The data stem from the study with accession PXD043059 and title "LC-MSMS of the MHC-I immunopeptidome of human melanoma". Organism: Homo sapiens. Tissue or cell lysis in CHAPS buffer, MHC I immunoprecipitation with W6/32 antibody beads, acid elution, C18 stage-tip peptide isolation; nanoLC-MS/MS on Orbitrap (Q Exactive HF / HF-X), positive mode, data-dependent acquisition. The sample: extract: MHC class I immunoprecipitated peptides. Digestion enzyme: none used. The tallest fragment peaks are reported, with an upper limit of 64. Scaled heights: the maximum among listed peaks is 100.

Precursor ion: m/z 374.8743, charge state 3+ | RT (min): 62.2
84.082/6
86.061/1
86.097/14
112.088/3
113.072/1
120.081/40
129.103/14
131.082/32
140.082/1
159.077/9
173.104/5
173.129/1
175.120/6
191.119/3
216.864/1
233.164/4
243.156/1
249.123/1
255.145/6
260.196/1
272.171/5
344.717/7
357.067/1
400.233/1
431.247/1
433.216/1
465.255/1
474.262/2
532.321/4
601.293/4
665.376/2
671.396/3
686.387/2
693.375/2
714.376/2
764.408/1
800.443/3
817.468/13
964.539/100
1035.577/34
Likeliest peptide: SAFERFLPR (99%)
Modified residues: none; Molecular formula: C52H79N15O13; Precursor mass error: +2.6 ppm; Share of listed intensity explained: 83%; Bond coverage: 7 of 8; From protein: mRNA (2'-O-methyladenosine-N(6)-)-methyltransferase (PCIF1, Q9H4Z3); Protein positions: 459-467; Taxon: Homo sapiens; Residues the ladder does not order: F6-L7
Assignments: 175.120 y1 | 272.171 y2 | 532.321 y4 | 344.717 y5++ | 817.468 y6 | 964.539 y7 | 1035.577 y8 | 159.077 b2 | 255.145 y2-NH3 | 671.396 y5-NH3 | 800.443 y6-NH3 | 400.233 y6-H2O++ | 474.262 y7-NH3++ | 131.082 a2 | 86.097 immonium L/I | 112.088 immonium R-NH3 | 120.081 immonium F